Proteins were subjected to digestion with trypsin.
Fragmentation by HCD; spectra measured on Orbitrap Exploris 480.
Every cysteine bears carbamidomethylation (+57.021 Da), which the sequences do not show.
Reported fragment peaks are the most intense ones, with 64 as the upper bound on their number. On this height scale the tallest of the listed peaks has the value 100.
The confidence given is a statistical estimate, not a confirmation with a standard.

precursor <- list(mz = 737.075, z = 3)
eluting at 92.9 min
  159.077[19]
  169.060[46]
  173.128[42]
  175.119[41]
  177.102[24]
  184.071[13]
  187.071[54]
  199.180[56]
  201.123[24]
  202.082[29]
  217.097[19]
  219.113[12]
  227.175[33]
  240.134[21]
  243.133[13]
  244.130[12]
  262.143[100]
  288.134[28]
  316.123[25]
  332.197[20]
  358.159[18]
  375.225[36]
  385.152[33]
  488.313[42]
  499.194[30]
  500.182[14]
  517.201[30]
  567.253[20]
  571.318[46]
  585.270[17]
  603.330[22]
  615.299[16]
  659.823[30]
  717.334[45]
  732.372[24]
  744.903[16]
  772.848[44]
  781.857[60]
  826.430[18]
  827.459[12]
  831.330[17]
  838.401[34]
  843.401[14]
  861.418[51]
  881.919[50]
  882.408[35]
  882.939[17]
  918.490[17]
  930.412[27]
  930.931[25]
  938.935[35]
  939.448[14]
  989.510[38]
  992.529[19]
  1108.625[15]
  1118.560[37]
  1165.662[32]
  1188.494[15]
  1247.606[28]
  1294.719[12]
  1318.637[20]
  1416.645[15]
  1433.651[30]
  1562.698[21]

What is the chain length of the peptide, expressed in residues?
Residues: 20.

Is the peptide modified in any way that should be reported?
No.

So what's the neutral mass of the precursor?
Mass (neutral) 2208.203 Da, computed as (m/z − 1.00728) × 3.

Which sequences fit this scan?
ILFALYGHEGPIAQKPLADR
Confidence in the match: 0.99

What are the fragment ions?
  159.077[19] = unknown
  169.060[46] = unknown
  173.128[42] = unknown
  175.119[41] = y(1)+
  177.102[24] = unknown
  184.071[13] = unknown
  187.071[54] = unknown
  199.180[56] = a(2)+
  201.123[24] = unknown
  202.082[29] = unknown
  217.097[19] = unknown
  219.113[12] = unknown
  227.175[33] = b(2)+
  240.134[21] = unknown
  243.133[13] = unknown
  244.130[12] = unknown
  262.143[100] = unknown
  288.134[28] = unknown
  316.123[25] = unknown
  332.197[20] = unknown
  358.159[18] = unknown
  375.225[36] = unknown
  385.152[33] = unknown
  488.313[42] = unknown
  499.194[30] = unknown
  500.182[14] = unknown
  517.201[30] = unknown
  567.253[20] = unknown
  571.318[46] = y(5)+
  585.270[17] = unknown
  603.330[22] = unknown
  615.299[16] = unknown
  659.823[30] = unknown
  717.334[45] = unknown
  732.372[24] = unknown
  744.903[16] = y(14)++
  772.848[44] = unknown
  781.857[60] = unknown
  826.430[18] = y(15)++
  827.459[12] = y(7)+
  831.330[17] = unknown
  838.401[34] = unknown
  843.401[14] = unknown
  861.418[51] = unknown
  881.919[50] = unknown
  882.408[35] = unknown
  882.939[17] = unknown
  918.490[17] = y(17)++
  930.412[27] = unknown
  930.931[25] = unknown
  938.935[35] = unknown
  939.448[14] = unknown
  989.510[38] = unknown
  992.529[19] = unknown
  1108.625[15] = y(10)+
  1118.560[37] = unknown
  1165.662[32] = y(11)+
  1188.494[15] = unknown
  1247.606[28] = unknown
  1294.719[12] = y(12)+
  1318.637[20] = unknown
  1416.645[15] = unknown
  1433.651[30] = unknown
  1562.698[21] = unknown
Likely co-fragmented peptide: EGFNSLEDAEEKEEDLLDK/3 at m/z 737.34, with b(2)+ 187.07, y(3)+ 375.23, y(5)+ 603.33, y(6)+ 732.37, y(7)+ 861.42, y(8)+ 989.51, y(9)+ 1118.56, y(10)+ 1247.61, y(11)+ 1318.64, y(13)+ 1562.70